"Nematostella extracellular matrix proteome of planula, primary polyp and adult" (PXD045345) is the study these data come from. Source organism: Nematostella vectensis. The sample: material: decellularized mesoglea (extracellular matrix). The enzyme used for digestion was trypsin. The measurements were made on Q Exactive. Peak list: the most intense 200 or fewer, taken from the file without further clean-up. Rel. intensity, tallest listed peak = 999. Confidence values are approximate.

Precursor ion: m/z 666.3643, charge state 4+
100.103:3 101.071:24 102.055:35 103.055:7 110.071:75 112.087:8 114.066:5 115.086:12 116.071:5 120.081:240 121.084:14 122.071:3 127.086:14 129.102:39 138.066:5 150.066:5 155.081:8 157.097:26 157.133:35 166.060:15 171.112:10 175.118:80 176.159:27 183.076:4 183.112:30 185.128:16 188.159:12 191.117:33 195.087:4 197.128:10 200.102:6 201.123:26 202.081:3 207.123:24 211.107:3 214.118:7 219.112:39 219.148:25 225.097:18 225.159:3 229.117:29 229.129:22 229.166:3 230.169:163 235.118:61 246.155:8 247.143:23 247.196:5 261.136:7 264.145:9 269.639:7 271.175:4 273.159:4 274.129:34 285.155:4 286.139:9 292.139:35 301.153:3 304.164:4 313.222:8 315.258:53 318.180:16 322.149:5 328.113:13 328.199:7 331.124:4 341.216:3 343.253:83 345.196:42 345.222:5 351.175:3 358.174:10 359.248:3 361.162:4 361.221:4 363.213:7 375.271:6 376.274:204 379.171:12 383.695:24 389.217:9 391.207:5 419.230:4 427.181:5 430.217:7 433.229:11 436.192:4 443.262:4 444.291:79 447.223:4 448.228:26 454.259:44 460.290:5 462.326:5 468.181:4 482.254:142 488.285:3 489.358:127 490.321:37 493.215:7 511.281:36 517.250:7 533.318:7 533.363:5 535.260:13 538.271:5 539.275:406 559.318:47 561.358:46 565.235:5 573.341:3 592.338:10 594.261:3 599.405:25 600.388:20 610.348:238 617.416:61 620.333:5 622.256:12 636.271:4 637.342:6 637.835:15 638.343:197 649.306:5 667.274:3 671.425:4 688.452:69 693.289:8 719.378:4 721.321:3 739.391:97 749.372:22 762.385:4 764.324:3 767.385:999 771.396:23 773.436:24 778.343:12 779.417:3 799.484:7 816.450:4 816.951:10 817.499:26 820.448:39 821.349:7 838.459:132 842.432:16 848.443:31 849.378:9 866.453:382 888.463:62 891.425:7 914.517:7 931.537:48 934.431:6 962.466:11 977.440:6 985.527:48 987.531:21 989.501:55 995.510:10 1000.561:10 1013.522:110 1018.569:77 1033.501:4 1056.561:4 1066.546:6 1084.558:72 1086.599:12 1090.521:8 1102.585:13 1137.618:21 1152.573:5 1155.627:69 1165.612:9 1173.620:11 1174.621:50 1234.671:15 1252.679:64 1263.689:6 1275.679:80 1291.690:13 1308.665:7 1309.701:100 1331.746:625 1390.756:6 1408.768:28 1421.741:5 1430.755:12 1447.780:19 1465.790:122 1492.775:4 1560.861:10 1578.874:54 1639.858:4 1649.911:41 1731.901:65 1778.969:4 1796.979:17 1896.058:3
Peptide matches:
#1 [TMT6plex]-DHGVEVFAIGVGPHSNEAQLK[TMT6plex] (confidence 0.99)
Calculated mass: 2661.4280 Da | Explained intensity: 72% | Cleavages seen: 20 of 20 | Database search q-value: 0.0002 | Organism: Nematostella vectensis | Observed mass: 2661.428 Da | Order taken from the database: none
Interpreted peaks:
376.274 y1 +K[TMT6plex]
489.358 y2 +L
617.416 y3 +Q
688.452 y4 +A
817.499 y5 +E
931.537 y6 +N
1018.569 y7 +S
1155.627 y8 +H
1252.679 y9 +P
1309.701 y10 +G
1408.768 y11 +V
1465.790 y12 +G
1578.874 y13 +I
1649.911 y14 +A
1796.979 y15 +F
1896.058 y16 +V
345.196 b1 +[TMT6plex]-D
482.254 b2 +H
539.275 b3 +G
638.343 b4 +V
767.385 b5 +E
866.453 b6 +V
1013.522 b7 +F
1084.558 b8 +A
1731.901 b15
359.248 y1-17
599.405 y3-18
600.388 y3-17
671.425 y4-17
799.484 y5-18
914.517 y6-17
1000.561 y7-18
1137.618 y8-18
1234.671 y9-18
1291.690 y10-18
1390.756 y11-18
1447.780 y12-18
1560.861 y13-18
816.450 y14-18^2
816.951 y14-17^2
1778.969 y15-18
261.136 b3-18^2
620.333 b4-18
749.372 b5-18
848.443 b6-18
995.510 b7-18
1066.546 b8-18
454.259 a2
511.281 a3
610.348 a4
739.391 a5
838.459 a6
985.527 a7
1056.561 a8
127.086 internal GP-28
129.102 internal GV-28
155.081 internal GP
157.097 internal GV
157.133 internal AI-28
171.112 internal IG
185.128 internal AI
191.117 internal FA-28
195.087 internal HG
200.102 internal AQ
201.123 internal VE-28
202.081 internal SN
207.123 internal PH-28
211.107 internal VE-18
214.118 internal GVG
219.112 internal FA
219.148 internal VF-28
225.097 internal HS
229.117 internal VE
235.118 internal PH
247.143 internal VF
286.139 internal GVE
292.139 internal GPH
318.180 internal VFA
322.149 internal PHS
331.124 internal SNE
341.216 internal AIGV
379.171 internal GPHS
389.217 internal FAIG
391.207 internal VGPH
436.192 internal PHSN
447.223 internal EVFA
468.181 internal HSNE
565.235 internal PHSNE
636.271 internal PHSNEA
101.071 imm. Q
102.055 imm. E
110.071 imm. H
120.081 imm. F
230.169 intact tag
121.084 imm. F+i